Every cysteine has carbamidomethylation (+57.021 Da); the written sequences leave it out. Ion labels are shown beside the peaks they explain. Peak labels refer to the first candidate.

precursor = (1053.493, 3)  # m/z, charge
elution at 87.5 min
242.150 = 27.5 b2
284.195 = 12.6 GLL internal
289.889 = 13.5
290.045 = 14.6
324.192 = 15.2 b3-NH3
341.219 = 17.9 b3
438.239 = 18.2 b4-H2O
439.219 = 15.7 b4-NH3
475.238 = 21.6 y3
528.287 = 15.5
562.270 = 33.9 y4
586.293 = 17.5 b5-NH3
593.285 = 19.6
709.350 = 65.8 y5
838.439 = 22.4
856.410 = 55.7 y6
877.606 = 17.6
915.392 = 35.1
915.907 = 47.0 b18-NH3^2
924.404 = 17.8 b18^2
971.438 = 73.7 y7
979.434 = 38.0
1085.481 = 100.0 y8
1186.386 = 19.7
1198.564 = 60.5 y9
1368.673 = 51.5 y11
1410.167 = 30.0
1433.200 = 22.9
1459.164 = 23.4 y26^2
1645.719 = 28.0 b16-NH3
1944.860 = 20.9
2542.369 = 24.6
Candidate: QLVDFAVTHGSYDGGDQGLLNDFFSNWR
Certainty: 90%
Modified residues: none
Chemical formula: C142H200N38O45
Calculated mass: 3157.4530 Da
Share of listed intensity explained: 70%
Precursor neutral mass: 3157.457 Da
Order taken from the database: Q1-L2, D4-Q17, N26-R28

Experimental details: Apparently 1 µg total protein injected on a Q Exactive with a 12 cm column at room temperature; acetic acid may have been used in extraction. Digestion enzyme: trypsin. Fragmentation = HCD.